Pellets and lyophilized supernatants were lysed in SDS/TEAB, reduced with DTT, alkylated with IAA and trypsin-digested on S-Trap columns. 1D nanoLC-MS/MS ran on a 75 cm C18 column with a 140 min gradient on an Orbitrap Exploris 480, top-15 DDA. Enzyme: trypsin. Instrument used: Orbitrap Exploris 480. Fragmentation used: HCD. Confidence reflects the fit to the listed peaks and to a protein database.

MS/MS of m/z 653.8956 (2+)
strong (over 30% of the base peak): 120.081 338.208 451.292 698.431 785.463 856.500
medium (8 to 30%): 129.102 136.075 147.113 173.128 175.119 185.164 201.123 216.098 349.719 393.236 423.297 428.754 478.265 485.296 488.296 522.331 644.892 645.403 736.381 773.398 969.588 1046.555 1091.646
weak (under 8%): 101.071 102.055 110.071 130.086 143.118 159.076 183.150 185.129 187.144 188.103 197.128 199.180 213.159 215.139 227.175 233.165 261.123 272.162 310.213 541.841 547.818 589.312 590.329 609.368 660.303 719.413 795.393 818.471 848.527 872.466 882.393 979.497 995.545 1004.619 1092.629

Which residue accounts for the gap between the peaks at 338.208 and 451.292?
The observed gap, 113.084, agrees with the residue mass of leucine or isoleucine (L/I), 113.084.

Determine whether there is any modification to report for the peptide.
Yes, it has cyclisation to pyroglutamate on the N-terminus.

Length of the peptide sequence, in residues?
12 amino acid residues.

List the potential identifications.
1) (-17.03)-QLLLASPLGQKR, 0.99

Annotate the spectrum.
- 175.119: y1
- 488.296: y4
- 698.431: y6
- 349.719: y6²⁺
- 785.463: y7
- 393.236: y7²⁺
- 856.500: y8
- 428.754: y8²⁺
- 969.588: y9
- 485.296: y9²⁺
- 541.841: y10²⁺
- 338.208: b3
- 451.292: b4
- 522.331: b5
- 197.128: a2
- 310.213: a3
- 423.297: a4
- 644.892: precursor-H2O²⁺
- 159.076: internal AS
- 185.129: internal LA
- 199.180: internal LL-CO
- 227.175: internal LL
- 272.162: internal LAS
- 101.071: Q immonium

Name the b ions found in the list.
b3, b4 and b5.

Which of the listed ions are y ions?
y1, y4, y6, y7, y8, y9 and y10.

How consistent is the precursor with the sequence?
The calculated m/z comes out at 653.8957, for an error of -0.2 ppm.

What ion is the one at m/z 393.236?
What appears at m/z 393.236 is y7²⁺, namely the last 7 residues (SPLGQKR), charge 2+.